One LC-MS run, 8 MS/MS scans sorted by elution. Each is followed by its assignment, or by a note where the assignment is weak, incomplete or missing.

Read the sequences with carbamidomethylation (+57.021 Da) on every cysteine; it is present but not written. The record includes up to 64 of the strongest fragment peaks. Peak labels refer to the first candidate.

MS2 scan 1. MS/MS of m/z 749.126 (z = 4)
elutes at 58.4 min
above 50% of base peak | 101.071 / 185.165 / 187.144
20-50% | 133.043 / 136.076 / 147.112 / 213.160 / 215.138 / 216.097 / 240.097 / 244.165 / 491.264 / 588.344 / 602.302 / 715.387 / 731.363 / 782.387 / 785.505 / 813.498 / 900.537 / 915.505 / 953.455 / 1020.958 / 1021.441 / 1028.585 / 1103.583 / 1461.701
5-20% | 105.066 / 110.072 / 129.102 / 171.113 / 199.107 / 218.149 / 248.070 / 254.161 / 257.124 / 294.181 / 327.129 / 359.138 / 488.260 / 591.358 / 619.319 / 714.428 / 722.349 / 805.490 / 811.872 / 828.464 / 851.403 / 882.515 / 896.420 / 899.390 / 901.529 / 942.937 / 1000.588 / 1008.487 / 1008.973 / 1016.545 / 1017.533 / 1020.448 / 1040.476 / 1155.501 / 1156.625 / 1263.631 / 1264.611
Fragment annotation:
- immonium Q, 101.071
- immonium H, 110.072
- y1-H2O+, 129.102
- immonium C(cam), 133.043
- y1+, 147.112
- internal-PT-CO, 171.113
- a2+, 185.165
- internal-PT, 199.107
- b2+, 213.160
- internal-SQ, 216.097
- internal-SC, 248.070
- internal-RP, 254.161
- internal-QQ, 257.124
- y2+, 294.181
- internal-CPT, 359.138
- y4+, 488.260
- y5+, 602.302
- b6+, 714.428
- y6+, 715.387
- y13-H2O++, 722.349
- y13++, 731.363
- a7+, 785.505
- b7+, 813.498
- y7+, 828.464
- b8-H2O+, 882.515
- b8+, 900.537
- y8+, 915.505
- a9+, 1000.588
- y9+, 1016.545
- b9+, 1028.585
- y10+, 1103.583
- y13+, 1461.701
Candidate sequences:
1. VLFRPTVSQQQSCPTCSTSLLNGHFK isolated at M+1	90%
Likely co-fragmented peptide: TLQIIHVSEADSGNYQCIAK (3+, m/z 749.71): b2+ 215.138, y2+ 218.149, y4+ 491.264, y5+ 619.319, y6+ 782.387, b7+ 805.490, y8+ 953.455, y9+ 1040.476, y10+ 1155.501

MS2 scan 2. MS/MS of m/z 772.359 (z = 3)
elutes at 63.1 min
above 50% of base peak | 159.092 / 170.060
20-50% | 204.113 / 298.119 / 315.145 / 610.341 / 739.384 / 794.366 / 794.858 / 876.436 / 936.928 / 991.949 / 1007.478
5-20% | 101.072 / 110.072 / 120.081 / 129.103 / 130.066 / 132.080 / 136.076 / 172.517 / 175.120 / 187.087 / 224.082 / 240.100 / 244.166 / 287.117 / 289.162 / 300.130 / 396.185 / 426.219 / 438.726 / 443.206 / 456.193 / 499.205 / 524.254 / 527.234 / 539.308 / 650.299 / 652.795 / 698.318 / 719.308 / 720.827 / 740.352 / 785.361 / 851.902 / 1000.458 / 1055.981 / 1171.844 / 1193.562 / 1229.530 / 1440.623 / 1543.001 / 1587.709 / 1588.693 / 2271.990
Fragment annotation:
- immonium Q, 101.072
- immonium H, 110.072
- immonium F, 120.081
- immonium W, 159.092
- y1+, 175.120
- y2+, 289.162
- b2-NH3+, 298.119
- internal-QGN, 300.130
- b2+, 315.145
- y3+, 426.219
- y7++, 438.726
- b3+, 443.206
- y4+, 539.308
- y5+, 610.341
- y12++, 720.827
- y6+, 739.384
- y13-H2O++, 785.361
- y13++, 794.366
- y7+, 876.436
- y17-NH3++, 991.949
- y17++, 1000.458
- y8+, 1007.478
- y18-NH3++, 1055.981
- y10+, 1193.562
- y12+, 1440.623
- y13+, 1587.709
Candidate sequences:
1. WQQGNIFSCSVMHEALHNR isolated at M+1	90%

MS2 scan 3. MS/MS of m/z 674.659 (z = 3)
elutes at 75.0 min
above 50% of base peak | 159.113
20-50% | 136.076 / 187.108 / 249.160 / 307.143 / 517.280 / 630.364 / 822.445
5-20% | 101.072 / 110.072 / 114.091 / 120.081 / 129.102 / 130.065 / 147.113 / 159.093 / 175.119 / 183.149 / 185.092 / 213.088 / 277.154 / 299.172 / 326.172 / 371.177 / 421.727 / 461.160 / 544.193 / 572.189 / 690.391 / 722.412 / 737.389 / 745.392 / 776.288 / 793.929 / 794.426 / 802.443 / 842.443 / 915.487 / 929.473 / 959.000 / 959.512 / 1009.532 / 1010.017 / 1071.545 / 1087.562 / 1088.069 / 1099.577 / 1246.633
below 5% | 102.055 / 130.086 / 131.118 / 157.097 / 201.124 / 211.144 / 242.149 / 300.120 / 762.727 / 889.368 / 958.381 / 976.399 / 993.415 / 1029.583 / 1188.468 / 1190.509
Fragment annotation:
- immonium Q, 101.072
- immonium H, 110.072
- immonium F, 120.081
- y1-H2O+, 129.102
- y1-NH3+, 130.086
- immonium Y, 136.076
- y1+, 147.113
- internal-SP-CO, 157.097
- a2+, 159.113
- internal-LP-CO, 183.149
- internal-SP, 185.092
- b2+, 187.108
- internal-LS, 201.124
- internal-LP, 211.144
- internal-PD, 213.088
- internal-SPD, 300.120
- y2+, 307.143
- internal-PDL, 326.172
- internal-PIC, 371.177
- y7++, 421.727
- internal-CYH, 461.160
- y4+, 517.280
- y5+, 630.364
- y6+, 745.392
- y7+, 842.443
- y8+, 929.473
- y10+, 1099.577
Candidate sequences:
1. SVQCYHFGLSPDLPICK isolated at M+1	90%

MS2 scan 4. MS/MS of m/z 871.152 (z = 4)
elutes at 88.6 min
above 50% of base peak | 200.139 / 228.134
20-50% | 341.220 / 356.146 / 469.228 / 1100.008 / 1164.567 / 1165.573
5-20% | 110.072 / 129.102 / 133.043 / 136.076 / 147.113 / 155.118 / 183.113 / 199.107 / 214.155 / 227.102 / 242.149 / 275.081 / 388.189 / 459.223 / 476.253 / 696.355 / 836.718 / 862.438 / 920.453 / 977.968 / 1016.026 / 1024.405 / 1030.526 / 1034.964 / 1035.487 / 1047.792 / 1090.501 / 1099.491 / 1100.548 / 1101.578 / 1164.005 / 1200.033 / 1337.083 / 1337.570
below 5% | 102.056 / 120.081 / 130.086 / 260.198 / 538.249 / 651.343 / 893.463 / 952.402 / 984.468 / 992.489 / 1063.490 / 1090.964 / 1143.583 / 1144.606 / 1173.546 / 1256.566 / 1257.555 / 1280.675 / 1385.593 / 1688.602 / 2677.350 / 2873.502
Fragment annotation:
- immonium E, 102.056
- immonium H, 110.072
- y1-H2O+, 129.102
- y1-NH3+, 130.086
- immonium C(cam), 133.043
- immonium Y, 136.076
- y1+, 147.113
- internal-PE-CO, 199.107
- a2+, 200.139
- internal-PE, 227.102
- b2+, 228.134
- y2+, 260.198
- internal-CN, 275.081
- b3+, 341.220
- internal-PEE, 356.146
- internal-LPEE, 469.228
- y5+, 651.343
- b6+, 696.355
- y7+, 893.463
- y15++, 920.453
- y16++, 977.968
- y8+, 1030.526
- y17++, 1035.487
- y26+++, 1047.792
- y18++, 1100.008
- y20++, 1200.033
- y10+, 1280.675
- y22++, 1337.083
Candidate sequences:
1. NILPEEICNAEEDDDSN[+0.9840]LEHLHLENNYIK	65%
2. NILPEEICNAEEDDDSNLEHLHLENNYIK isolated at M+1	30%
Either deamidation, or the instrument picked a heavier isotope.

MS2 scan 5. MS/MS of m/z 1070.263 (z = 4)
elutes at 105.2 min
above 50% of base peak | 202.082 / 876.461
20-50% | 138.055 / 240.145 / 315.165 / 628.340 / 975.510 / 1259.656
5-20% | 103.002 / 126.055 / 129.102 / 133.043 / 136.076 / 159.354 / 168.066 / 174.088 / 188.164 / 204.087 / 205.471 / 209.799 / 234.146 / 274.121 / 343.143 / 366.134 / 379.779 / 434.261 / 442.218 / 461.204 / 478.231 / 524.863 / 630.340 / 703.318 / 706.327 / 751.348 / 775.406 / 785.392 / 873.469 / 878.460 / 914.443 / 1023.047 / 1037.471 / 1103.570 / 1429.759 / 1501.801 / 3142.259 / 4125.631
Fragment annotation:
- y1-H2O+, 129.102
- immonium C(cam), 133.043
- immonium Y, 136.076
- a2+, 174.088
- b2+, 202.082
- y2+, 234.146
- internal-CL, 274.121
- b3+, 315.165
- y4+, 434.261
- b4-NH3+, 461.204
- b4+, 478.231
- y6+, 628.340
- y12++, 630.340
- b6+, 751.348
- y7+, 775.406
- y18++, 873.469
- y8+, 876.461
- y9+, 975.510
- y21++, 1023.047
- y12+, 1259.656
- y14+, 1429.759
Candidate sequences:
1. SNLYCLKPTICSDQDNYCVTVSASAGIGNLVTFGHSLSK isolated at M+1	85%
2. anything else	15%

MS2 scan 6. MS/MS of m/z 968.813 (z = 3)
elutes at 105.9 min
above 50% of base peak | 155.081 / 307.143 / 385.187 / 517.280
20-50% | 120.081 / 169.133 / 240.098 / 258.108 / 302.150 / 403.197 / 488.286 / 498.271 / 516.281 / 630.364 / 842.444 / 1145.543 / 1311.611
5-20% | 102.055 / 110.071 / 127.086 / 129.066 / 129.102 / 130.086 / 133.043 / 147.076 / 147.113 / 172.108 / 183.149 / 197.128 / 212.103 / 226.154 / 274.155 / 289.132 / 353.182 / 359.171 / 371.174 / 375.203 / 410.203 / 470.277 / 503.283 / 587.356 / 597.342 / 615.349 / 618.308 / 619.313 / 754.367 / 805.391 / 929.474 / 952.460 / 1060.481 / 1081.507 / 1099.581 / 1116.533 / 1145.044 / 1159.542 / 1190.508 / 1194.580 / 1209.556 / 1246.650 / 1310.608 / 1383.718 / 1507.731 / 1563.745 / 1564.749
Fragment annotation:
- immonium H, 110.071
- immonium F, 120.081
- a2+, 127.086
- y1-H2O+, 129.102
- y1-NH3+, 130.086
- immonium C(cam), 133.043
- y1+, 147.113
- b2+, 155.081
- internal-PN, 212.103
- a3+, 274.155
- y2-H2O+, 289.132
- b3+, 302.150
- y2+, 307.143
- internal-PIC, 371.174
- a4+, 375.203
- b4-H2O+, 385.187
- b4+, 403.197
- a5+, 488.286
- b5-H2O+, 498.271
- b5+, 516.281
- y4+, 517.280
- a6+, 587.356
- b6-H2O+, 597.342
- b6+, 615.349
- y5+, 630.364
- y7+, 842.444
- y8+, 929.474
- y10+, 1099.581
- y19++, 1116.533
- y20++, 1145.044
- y20++ M+1, 1145.543
- y21++, 1194.580
- y11+, 1246.650
- y12+, 1383.718
Candidate sequences:
1. PGFTIVGPNSVQCYHFGLSPDLPICK isolated at M+1	90%

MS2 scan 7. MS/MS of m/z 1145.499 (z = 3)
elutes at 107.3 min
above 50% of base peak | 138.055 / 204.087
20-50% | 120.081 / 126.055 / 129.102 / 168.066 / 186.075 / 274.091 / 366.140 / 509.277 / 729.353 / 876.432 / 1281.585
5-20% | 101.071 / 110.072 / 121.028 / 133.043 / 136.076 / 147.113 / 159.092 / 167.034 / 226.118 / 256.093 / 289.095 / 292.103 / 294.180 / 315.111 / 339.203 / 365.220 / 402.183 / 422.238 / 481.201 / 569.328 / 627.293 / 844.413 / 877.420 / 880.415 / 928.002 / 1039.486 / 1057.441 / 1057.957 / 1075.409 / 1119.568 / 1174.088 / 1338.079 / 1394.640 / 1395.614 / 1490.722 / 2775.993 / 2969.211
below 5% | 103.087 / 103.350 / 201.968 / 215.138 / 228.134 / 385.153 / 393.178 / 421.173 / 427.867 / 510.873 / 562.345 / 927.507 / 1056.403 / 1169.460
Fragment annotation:
- immonium Q, 101.071
- immonium F, 120.081
- y1-H2O+, 129.102
- immonium C(cam), 133.043
- immonium Y, 136.076
- y1+, 147.113
- b3-H2O+, 256.093
- y2+, 294.180
- internal-CPG, 315.111
- internal-PQL, 339.203
- y3+, 365.220
- a4+, 393.178
- internal-QLC, 402.183
- b4+, 421.173
- y4+, 422.238
- y5+, 509.277
- internal-PQLCQ, 627.293
- y7+, 729.353
- y8+, 876.432
- y9+, 1039.486
- y19++, 1057.441
- y11+, 1281.585
- y23++, 1338.079
Candidate sequences:
1. GTDFPQLCQLCPGCGCSTLNQYFGYSGAFK isolated at M+1	90%

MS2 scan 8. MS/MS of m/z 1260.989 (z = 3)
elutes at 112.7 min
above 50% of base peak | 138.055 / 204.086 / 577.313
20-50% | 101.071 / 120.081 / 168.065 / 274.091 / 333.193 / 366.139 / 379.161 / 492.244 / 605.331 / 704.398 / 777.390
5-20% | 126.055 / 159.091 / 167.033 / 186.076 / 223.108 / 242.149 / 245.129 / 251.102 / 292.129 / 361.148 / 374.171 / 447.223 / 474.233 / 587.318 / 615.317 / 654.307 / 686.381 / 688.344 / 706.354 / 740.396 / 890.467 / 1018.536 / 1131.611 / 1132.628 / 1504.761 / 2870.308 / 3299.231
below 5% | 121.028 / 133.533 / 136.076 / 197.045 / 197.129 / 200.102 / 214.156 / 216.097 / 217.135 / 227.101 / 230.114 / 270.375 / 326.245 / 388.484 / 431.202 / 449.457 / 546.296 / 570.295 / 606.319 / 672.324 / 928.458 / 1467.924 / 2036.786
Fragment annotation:
- immonium Q, 101.071
- immonium F, 120.081
- immonium Y, 136.076
- immonium W, 159.091
- internal-AQ, 200.102
- internal-QL-CO, 214.156
- internal-NT, 216.097
- internal-PF-CO, 217.135
- a2+, 223.108
- internal-PE, 227.101
- internal-QL, 242.149
- internal-PF, 245.129
- b2+, 251.102
- internal-YQ, 292.129
- internal-LLV, 326.245
- y2+, 333.193
- b3-H2O+, 361.148
- internal-PEF, 374.171
- b3+, 379.161
- b4-H2O+, 474.233
- b4+, 492.244
- y4+, 577.313
- b5-H2O+, 587.318
- b5+, 605.331
- internal-PEFLQ, 615.317
- b6-H2O+, 686.381
- y5-H2O+, 688.344
- b6+, 704.398
- y5+, 706.354
- y6+, 777.390
- y7+, 890.467
- y8+, 1018.536
- y9+, 1131.611
- y12+, 1504.761
Candidate sequences:
1. SYQLLVVENTVEVAQFINNNPEFLQLAEPFWK isolated at M+1	80%
2. anything else	20%

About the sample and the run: The origin of the sample is Homo sapiens. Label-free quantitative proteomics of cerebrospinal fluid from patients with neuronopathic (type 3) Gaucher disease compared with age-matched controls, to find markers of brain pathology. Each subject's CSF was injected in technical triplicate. Conditions of this sample: material: cerebrospinal fluid; method: label-free nanoLC-MS/MS, Q Exactive DDA Top12. Ions fragmented via HCD.